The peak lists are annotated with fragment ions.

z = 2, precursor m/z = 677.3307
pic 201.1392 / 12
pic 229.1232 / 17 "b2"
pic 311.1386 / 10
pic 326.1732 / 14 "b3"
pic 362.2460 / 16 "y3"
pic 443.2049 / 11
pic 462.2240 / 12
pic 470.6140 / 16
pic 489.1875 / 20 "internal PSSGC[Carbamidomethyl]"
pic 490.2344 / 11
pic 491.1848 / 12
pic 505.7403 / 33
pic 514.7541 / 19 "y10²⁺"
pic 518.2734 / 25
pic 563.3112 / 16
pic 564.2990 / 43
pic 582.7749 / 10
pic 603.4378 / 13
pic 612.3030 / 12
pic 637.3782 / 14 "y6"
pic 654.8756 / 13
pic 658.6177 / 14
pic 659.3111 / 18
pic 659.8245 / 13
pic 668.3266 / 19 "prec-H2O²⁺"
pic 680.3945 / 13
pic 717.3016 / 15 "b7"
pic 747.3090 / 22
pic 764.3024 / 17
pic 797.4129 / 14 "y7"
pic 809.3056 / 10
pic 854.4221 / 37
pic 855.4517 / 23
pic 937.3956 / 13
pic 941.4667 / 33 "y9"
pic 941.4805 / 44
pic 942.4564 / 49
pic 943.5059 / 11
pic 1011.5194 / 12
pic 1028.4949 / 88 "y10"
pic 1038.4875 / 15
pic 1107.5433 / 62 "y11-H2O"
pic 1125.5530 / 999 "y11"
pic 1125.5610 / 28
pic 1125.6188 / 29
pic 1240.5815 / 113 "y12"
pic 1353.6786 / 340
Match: LDPSSGC[Carbamidomethyl]GFASKK (0.99)
Mods: carbamidomethylation on C7
Formula: C57H92N16O20S
Calculated monoisotopic mass: 1352.6395 Da
Matched intensity: 60%
Backbone bonds with an ion: 7 of 12
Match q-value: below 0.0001
Measured neutral mass: 1352.647 Da

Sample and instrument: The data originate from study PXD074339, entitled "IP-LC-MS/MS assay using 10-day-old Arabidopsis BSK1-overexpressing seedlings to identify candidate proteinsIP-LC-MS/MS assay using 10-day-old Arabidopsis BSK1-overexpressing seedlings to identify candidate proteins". The sample derives from Arabidopsis thaliana. Sample details: material: seedlings; time: 10 days; extract: anti-GFP immunoprecipitation. Protein cleavage by trypsin. Fragmentation was carried out by CID, with timsTOF Pro as the instrument.